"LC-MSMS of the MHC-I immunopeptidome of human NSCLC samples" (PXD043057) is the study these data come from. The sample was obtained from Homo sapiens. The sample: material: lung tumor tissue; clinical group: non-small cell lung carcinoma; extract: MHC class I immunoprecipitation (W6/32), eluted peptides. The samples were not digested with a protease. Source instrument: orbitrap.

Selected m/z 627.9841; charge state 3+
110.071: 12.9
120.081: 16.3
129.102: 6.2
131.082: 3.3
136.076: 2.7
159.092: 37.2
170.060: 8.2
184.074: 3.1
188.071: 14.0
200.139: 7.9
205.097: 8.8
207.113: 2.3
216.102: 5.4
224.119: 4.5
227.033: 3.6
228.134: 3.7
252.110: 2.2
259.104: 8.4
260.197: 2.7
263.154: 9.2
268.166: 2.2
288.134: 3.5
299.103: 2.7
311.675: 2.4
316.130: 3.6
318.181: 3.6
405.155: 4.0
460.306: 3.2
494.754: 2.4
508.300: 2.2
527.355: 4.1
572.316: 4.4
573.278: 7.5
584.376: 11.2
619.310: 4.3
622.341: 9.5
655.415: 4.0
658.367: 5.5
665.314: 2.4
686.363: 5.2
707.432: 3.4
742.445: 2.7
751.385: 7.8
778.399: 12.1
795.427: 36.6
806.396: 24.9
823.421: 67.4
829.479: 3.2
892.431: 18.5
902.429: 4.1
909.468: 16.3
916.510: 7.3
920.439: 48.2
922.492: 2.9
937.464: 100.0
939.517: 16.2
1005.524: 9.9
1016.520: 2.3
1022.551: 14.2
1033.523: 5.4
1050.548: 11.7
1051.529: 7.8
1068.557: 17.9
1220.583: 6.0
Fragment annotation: 260.197 (y2 +LK), 527.355 (y5 +PGL), 584.376 (y6 +G), 655.415 (y7 +A), 742.445 (y8 +S), 829.479 (y9 +S), 916.510 (y10 +S), 129.102 (y1-18), 131.082 (a2), 120.081 (Imm-F)
Top hit: GTMGSNALSFSSSAGPGLLK
Assignment confidence: 90%
Elemental formula: C80H132N22O28S
Precursor error: +0.1 ppm
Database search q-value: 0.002
Source protein: Keratin, type II cytoskeletal 7 (KRT7, P08729)
Residues: 434-453
Organism: Homo sapiens
Precursor neutral mass: 1880.930 Da
Order taken from the database: G1-F10, P16-L18, L19-K20